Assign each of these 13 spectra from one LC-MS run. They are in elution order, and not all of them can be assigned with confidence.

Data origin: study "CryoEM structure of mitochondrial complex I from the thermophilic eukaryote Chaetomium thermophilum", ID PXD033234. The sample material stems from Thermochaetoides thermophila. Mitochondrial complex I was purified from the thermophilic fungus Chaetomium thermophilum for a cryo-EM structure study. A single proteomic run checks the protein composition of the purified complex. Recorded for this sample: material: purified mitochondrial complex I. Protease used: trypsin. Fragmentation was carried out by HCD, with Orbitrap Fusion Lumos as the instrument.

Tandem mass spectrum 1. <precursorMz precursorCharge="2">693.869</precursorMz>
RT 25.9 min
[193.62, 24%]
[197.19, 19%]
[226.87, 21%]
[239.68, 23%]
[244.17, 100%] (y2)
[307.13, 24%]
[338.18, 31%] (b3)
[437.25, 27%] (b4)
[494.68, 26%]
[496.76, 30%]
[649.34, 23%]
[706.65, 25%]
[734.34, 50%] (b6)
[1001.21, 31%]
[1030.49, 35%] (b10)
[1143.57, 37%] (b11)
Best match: SIHVHC[Carbamidomethyl]PAGAIPK, 90%
Protein match: Lon protease homolog 2, peroxisomal (CTHT_0033370, G0S5R7)
Taxon: Chaetomium thermophilum

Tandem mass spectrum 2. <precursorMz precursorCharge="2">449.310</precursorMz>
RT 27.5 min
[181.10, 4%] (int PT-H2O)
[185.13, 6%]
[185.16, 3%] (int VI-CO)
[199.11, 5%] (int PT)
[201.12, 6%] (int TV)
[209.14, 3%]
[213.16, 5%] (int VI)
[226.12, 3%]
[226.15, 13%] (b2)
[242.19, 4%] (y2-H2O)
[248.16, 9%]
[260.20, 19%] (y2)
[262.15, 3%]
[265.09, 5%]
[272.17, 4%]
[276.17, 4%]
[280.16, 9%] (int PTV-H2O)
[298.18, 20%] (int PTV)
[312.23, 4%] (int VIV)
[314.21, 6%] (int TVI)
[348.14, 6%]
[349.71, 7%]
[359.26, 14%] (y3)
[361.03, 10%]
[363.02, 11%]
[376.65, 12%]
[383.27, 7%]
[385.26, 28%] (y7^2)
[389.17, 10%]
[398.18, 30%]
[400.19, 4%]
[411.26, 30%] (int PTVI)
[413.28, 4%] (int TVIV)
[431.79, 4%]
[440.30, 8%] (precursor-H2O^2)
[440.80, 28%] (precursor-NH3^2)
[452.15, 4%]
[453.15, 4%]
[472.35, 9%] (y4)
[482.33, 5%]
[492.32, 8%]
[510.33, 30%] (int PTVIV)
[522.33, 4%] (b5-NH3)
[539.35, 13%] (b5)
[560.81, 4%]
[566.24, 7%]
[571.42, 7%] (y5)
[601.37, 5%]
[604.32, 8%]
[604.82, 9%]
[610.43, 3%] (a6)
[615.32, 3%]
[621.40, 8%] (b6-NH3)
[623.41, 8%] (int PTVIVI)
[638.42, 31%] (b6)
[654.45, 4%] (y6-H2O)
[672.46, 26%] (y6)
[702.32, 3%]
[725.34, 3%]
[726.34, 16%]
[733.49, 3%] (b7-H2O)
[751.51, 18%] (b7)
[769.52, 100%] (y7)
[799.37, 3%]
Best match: KPTVIVIK, 99%
Protein match: UBX domain-containing protein 2 (CTHT_0013080, G0S1C2)
Taxon: Chaetomium thermophilum

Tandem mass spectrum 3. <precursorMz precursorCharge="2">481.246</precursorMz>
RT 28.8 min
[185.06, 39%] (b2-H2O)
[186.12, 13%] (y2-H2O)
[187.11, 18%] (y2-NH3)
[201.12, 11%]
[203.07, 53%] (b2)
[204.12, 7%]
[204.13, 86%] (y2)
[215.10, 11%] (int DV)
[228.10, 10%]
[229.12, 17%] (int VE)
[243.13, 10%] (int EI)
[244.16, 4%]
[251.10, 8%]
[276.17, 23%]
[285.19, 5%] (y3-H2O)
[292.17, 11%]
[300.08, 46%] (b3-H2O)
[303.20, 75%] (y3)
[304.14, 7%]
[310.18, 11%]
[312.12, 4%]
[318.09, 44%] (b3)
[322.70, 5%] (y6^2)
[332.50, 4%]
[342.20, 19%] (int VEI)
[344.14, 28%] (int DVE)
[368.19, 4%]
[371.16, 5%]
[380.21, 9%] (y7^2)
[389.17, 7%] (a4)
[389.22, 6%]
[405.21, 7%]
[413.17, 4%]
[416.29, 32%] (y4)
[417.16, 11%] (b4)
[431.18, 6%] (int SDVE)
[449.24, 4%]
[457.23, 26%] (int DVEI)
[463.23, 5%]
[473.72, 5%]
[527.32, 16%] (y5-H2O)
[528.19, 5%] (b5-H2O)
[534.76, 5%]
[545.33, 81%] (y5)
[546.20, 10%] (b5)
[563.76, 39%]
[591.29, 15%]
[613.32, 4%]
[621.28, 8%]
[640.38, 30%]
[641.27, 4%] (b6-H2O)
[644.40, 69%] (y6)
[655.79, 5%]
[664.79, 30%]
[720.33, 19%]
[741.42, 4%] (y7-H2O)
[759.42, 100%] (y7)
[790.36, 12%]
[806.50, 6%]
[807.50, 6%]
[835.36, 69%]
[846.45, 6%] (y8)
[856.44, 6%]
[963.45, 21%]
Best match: DSDVEIVGK, 99%
Protein match: Elongation factor Tu (CTHT_0065730, G0SGB5)
Taxon: Chaetomium thermophilum
Probable second peptide in the scan: ISDYKDEWETR, charge 3, m/z 481.22; its peaks: 201.12 (b2), 276.17 (y2), 405.21 (y3), 591.29 (y4), 720.33 (y5), 835.36 (y6), 963.45 (y7)

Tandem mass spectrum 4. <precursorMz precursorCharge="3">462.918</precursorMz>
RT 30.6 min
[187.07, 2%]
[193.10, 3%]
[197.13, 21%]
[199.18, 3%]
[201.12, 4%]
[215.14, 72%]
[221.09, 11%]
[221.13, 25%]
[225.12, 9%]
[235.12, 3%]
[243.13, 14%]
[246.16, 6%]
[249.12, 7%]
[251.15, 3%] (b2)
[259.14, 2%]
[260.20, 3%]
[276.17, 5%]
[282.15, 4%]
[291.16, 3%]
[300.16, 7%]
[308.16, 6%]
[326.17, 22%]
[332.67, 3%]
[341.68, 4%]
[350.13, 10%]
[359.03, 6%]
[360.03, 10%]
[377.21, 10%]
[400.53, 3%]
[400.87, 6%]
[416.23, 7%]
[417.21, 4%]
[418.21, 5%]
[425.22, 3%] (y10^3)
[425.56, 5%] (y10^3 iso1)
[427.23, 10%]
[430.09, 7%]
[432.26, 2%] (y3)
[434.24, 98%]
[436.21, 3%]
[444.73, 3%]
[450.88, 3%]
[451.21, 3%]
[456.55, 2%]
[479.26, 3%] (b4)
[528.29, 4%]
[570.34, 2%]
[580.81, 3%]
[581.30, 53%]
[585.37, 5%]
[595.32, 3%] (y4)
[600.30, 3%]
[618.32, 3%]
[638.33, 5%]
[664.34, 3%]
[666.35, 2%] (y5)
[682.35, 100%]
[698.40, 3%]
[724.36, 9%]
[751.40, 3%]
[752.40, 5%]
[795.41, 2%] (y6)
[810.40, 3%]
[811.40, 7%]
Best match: LHDILEAYKER, 90%
Protein match: Autophagy-related protein 6 (CTHT_0054680, G0SBT1)
Taxon: Chaetomium thermophilum
Probable second peptide in the scan: EITFGTTR, charge 2, m/z 462.74; its peaks: 243.13 (b2), 276.17 (y2), 377.21 (y3), 434.24 (y4), 581.30 (y5), 682.35 (y6)

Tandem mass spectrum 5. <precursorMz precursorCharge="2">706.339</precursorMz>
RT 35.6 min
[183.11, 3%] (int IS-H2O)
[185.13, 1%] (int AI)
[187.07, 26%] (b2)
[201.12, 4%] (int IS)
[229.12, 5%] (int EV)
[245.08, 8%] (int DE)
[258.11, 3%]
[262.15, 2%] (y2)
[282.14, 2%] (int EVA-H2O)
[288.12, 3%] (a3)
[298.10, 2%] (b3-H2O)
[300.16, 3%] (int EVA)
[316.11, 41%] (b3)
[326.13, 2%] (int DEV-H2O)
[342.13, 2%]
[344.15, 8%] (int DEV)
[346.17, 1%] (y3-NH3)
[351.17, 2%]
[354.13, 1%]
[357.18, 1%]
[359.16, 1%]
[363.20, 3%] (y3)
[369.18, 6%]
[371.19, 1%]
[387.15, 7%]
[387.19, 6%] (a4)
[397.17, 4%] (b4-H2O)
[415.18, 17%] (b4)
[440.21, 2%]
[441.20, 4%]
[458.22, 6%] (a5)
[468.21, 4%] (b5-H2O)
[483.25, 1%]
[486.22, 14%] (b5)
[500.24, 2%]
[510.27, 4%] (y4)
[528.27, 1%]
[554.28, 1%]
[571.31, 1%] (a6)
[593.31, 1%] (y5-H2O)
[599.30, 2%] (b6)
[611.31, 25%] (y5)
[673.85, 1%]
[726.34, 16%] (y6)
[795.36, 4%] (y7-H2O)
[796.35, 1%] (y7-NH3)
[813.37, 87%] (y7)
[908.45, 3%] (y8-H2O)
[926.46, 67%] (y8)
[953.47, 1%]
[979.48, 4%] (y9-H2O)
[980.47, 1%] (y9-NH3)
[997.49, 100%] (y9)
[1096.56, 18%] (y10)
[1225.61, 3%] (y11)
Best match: ADEVAISDTFTSR, 99%
Protein match: Putative cell wall protein (CTHT_0063570, G0SEF6)
Taxon: Chaetomium thermophilum

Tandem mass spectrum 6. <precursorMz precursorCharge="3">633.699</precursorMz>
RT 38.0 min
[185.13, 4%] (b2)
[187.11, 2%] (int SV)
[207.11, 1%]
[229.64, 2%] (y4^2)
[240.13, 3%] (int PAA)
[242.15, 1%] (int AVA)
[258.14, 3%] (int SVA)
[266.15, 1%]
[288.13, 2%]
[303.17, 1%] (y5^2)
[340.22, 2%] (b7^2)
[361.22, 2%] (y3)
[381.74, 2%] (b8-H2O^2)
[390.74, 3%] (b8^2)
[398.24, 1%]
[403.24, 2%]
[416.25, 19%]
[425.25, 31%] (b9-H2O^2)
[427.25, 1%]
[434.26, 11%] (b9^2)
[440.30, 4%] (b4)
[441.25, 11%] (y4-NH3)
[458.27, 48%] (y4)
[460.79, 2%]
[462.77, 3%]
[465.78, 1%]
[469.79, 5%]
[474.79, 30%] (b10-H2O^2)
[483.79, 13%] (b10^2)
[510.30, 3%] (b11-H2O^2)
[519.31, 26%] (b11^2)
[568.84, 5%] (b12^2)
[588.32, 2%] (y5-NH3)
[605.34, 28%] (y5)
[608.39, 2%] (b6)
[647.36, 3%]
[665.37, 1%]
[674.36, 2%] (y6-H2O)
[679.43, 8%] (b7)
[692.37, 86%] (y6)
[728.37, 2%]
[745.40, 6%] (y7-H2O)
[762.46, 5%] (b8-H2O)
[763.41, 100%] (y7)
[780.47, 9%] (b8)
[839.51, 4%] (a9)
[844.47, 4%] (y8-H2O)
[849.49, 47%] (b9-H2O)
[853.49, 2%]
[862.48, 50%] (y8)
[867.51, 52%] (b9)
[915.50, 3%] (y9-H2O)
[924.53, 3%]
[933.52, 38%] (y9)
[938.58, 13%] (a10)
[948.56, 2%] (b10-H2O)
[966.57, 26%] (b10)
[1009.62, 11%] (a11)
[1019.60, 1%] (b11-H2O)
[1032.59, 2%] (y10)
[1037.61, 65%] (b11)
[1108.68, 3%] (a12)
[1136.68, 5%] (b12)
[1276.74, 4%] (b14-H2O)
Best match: LAVRPAATSVAVASFPSVR, 99%
Protein match: D-lactate dehydrogenase (cytochrome) (CTHT_0073400, G0SHU4)
Taxon: Chaetomium thermophilum

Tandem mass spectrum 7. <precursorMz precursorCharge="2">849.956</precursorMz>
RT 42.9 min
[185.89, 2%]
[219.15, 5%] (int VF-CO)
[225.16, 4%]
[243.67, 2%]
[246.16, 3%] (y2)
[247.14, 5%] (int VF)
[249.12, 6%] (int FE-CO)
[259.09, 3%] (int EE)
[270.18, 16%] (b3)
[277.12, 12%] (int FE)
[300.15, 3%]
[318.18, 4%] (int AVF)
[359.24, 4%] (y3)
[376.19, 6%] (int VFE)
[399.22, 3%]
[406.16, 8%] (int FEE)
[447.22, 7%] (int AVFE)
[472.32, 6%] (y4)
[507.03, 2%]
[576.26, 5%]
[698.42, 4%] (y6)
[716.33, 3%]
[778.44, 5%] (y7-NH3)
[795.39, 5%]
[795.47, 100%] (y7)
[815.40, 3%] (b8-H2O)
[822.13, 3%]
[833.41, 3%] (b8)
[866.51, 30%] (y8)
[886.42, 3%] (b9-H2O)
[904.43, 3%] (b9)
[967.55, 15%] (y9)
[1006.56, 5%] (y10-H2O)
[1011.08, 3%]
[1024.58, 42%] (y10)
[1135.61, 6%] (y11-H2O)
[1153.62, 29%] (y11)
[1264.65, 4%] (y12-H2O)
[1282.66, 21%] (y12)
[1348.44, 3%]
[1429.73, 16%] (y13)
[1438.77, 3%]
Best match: VAVFEEGTAPPELLAR, 99%
Protein match: Putative transporter protein (CTHT_0004080, G0RZT1)
Taxon: Chaetomium thermophilum

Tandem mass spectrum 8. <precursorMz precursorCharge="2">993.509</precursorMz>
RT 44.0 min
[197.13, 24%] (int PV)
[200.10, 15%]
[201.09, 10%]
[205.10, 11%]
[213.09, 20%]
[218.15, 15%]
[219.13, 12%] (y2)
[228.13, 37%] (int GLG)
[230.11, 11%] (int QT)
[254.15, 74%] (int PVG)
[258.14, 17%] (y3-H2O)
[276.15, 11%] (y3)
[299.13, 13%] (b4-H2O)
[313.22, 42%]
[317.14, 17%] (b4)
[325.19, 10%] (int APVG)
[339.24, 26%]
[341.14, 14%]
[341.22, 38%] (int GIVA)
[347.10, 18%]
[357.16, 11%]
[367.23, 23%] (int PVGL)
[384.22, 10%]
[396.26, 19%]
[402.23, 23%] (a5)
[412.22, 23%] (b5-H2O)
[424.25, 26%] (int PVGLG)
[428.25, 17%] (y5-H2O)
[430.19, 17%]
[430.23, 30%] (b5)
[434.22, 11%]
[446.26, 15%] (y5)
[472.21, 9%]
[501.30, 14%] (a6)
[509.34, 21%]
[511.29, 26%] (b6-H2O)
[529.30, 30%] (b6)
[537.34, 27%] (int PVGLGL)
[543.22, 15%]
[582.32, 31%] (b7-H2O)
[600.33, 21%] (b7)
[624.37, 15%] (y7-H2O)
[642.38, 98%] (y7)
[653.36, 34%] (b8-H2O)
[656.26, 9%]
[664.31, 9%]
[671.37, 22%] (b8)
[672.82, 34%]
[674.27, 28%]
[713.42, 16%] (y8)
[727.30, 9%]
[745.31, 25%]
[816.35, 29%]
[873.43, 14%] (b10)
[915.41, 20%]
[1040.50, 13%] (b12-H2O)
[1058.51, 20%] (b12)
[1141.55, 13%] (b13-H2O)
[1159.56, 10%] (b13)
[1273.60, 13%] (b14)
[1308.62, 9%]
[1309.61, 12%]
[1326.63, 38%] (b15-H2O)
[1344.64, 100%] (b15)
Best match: TGTGIVAASDGQTNAPVGLGLS, 99%
Protein match: Exocyst complex component EXO84 (CTHT_0034630, G0S6E5)
Taxon: Chaetomium thermophilum

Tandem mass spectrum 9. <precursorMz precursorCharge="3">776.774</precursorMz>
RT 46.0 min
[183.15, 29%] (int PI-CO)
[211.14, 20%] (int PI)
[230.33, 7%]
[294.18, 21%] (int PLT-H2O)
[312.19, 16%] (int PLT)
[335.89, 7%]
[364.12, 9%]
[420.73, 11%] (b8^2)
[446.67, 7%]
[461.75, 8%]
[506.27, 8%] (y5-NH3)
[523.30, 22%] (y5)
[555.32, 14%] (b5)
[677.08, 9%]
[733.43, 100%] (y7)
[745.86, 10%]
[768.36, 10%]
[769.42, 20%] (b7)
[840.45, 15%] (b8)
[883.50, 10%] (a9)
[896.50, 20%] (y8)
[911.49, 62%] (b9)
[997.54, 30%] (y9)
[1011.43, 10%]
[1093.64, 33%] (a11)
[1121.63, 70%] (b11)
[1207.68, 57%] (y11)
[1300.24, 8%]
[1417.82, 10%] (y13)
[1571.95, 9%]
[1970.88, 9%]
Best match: RLIGDVDAAPIPLTYPIPPGPR, 90%
Protein match: NADH-ubiquinone oxidoreductase 9.5 kDa subunit (CTHT_0008140, G0RZZ2)
Taxon: Chaetomium thermophilum

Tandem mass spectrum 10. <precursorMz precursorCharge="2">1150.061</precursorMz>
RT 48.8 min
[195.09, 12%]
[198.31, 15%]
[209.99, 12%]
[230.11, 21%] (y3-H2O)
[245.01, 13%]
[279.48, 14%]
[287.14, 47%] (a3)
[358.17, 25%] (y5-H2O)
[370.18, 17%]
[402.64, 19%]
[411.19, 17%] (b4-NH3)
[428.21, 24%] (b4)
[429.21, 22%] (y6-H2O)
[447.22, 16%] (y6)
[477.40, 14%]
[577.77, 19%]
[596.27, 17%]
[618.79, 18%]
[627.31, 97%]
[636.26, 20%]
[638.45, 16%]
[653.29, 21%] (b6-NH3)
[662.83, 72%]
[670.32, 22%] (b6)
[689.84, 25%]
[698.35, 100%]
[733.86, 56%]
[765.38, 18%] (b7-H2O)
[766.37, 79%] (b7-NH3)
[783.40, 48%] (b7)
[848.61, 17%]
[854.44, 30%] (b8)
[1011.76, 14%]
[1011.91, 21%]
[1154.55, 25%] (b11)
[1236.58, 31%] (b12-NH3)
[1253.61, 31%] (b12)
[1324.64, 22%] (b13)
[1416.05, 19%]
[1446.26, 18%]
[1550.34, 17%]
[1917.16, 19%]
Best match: QGEIQNLADANVAAAVESAAAGGTA, 90%
Protein match: Cytochrome b-c1 complex subunit 2, mitochondrial (CTHT_0007240, G0RYM7)
Taxon: Chaetomium thermophilum

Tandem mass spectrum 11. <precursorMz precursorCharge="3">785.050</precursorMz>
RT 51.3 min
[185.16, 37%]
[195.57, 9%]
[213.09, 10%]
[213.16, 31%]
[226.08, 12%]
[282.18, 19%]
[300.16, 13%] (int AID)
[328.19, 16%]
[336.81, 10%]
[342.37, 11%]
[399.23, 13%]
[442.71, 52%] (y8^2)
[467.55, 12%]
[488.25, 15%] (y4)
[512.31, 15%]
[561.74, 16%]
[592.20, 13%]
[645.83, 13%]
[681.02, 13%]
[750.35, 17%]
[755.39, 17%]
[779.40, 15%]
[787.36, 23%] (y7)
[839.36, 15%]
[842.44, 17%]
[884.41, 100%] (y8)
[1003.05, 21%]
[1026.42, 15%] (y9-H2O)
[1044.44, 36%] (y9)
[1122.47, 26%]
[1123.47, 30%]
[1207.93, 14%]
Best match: LAIDALEAALNDVC[Carbamidomethyl]PPSDEPSR, 60%; else another sequence or form, 40%

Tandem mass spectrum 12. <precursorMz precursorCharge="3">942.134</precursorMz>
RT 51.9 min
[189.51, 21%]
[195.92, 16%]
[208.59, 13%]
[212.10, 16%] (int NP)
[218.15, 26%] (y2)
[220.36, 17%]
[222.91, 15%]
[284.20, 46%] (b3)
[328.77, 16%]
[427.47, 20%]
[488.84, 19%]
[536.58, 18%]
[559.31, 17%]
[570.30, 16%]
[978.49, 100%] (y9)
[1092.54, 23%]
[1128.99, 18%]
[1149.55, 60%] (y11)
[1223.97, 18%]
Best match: GILAYTEDDVVSADLLGNPNSSIFDAK, 60%; else another sequence or form, 40%

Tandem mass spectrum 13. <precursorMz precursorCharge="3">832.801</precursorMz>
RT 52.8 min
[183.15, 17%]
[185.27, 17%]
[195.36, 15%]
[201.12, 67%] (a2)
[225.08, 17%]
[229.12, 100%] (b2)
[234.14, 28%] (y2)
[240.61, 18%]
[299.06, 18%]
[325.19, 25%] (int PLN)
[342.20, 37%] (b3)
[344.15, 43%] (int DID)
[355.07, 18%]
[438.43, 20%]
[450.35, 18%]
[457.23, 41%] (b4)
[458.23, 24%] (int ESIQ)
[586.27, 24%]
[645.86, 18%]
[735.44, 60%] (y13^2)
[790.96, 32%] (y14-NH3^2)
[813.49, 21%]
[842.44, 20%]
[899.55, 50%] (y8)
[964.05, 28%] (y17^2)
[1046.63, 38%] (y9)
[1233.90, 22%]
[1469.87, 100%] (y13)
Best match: IDIDLESIQPLNVFPKDIIVSK, 90%
Protein match: Aspartyl-tRNA synthetase-like protein (CTHT_0060810, G0SF50)
Taxon: Chaetomium thermophilum